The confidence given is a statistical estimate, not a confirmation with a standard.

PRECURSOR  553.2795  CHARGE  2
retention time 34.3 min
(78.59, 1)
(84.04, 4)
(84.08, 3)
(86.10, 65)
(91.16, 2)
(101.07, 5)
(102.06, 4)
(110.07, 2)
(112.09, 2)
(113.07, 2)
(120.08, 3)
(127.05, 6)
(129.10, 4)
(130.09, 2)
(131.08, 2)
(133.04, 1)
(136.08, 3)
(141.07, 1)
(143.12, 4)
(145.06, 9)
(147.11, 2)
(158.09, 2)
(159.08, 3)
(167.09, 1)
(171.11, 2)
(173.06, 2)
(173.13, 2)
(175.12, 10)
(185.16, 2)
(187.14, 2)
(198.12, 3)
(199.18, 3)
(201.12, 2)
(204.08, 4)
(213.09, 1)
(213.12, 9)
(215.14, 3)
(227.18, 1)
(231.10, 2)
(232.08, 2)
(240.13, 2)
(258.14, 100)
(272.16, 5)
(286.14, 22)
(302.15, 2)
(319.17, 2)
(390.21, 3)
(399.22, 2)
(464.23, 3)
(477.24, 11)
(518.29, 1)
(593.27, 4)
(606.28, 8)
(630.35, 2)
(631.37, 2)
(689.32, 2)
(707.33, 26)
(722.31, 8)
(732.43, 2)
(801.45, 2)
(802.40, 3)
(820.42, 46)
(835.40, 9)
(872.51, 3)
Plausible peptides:
* [Carbamidomethyl]-DILTESAGSR | 0.85
Modifications: carbamidomethylation on the N-terminus
Molecular formula: C44H76N14O19
Monoisotopic mass: 1104.5411 Da
Error: +3.0 ppm
Explained intensity: 76%
Backbone bonds with an ion: 8 of 9
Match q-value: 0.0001
Precursor neutral mass: 1104.544 Da
Order not shown by the fragments: G8-S9
Marked peaks: 258.14 is a2 | 86.10 is Imm-L/I | 820.42 is y8 | 707.33 is y7 | 286.14 is b2 | 477.24 is y5 | 175.12 is y1 | 145.06 is a1 | 606.28 is y6 | 102.06 is Imm-E | 84.04 is Imm-E-H2O | 802.40 is y8-H2O | 390.21 is y4 | 199.18 is int. IL-CO | 159.08 is int. SA | 215.14 is int. LT | 399.22 is b3 | 158.09 is y1-NH3 | 319.17 is y3 | 187.14 is int. LT-CO | 131.08 is int. SA-CO | 231.10 is int. TE | 689.32 is y7-H2O | 302.15 is y3-NH3 | 173.06 is b1 | 112.09 is Imm-R-NH3 | 213.09 is int. TE-H2O | 141.07 is int. SA-H2O | 227.18 is int. IL

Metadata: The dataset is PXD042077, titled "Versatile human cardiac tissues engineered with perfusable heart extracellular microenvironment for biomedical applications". Sample species: Sus scrofa domesticus. Sample details: material: decellularized heart extracellular matrix hydrogel. The peptides result from digestion with trypsin. Instrument and fragmentation method: Q Exactive HF, HCD.